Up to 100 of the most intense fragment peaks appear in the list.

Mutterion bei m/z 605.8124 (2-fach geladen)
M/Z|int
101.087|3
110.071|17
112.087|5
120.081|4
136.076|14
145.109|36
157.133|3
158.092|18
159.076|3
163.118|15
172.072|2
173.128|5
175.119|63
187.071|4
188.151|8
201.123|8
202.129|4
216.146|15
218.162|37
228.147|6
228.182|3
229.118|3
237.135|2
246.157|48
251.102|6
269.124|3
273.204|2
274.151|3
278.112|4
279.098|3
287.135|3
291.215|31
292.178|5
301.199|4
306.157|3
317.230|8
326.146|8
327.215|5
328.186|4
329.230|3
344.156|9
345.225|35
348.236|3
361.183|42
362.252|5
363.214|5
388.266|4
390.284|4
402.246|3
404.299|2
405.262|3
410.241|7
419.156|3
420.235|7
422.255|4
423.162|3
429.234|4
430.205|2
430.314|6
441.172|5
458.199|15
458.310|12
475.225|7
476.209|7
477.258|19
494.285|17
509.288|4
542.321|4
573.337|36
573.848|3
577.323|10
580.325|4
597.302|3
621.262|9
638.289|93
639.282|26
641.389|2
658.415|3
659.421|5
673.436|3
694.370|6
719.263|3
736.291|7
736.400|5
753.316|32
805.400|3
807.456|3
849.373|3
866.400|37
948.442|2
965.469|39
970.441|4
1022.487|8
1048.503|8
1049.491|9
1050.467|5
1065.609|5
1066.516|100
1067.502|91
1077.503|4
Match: (itraq4)-TVIDYNGER
Reliability: firm
Precursor mass error: -0.7 ppm
Bond coverage: 7 of 8
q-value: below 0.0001
Protein: Protein disulfide-isomerase (P4hb, P09103)
Measured neutral mass: 1209.610 Da
Order not fixed by the main ion series: G7-E8
Fragment annotation:
* 175.12 = y1
* 361.18 = y3
* 475.23 = y4
* 638.29 = y5
* 753.32 = y6
* 866.40 = y7
* 965.47 = y8
* 246.16 = b1
* 345.23 = b2
* 458.31 = b3
* 573.34 = b4
* 736.40 = b5
* 158.09 = y1-NH3
* 287.14 = y2-NH3
* 344.16 = y3-NH3
* 458.20 = y4-NH3
* 621.26 = y5-NH3
* 736.29 = y6-NH3
* 849.37 = y7-NH3
* 948.44 = y8-NH3
* 327.22 = b2-H2O
* 218.16 = a1
* 317.23 = a2
* 430.31 = a3
* 597.30 = precursor-NH3²⁺
* 159.08 = int(GE-CO)
* 172.07 = int(NG)
* 187.07 = int(GE)
* 201.12 = int(ID-CO)
* 229.12 = int(ID)
* 251.10 = int(DY-CO)
* 278.11 = int(YN)
* 279.10 = int(DY)
* 328.19 = int(VID)
* 112.09 = Imm-R-NH3
* 136.08 = Imm-Y
* 145.11 = whole tag

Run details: The sample was sourced from Mus musculus. Sample details: material: sperm; itraq mix: Cmtm4 knockout and wild type. The peptides result from digestion with trypsin. What were the spectra measured on? Q Exactive.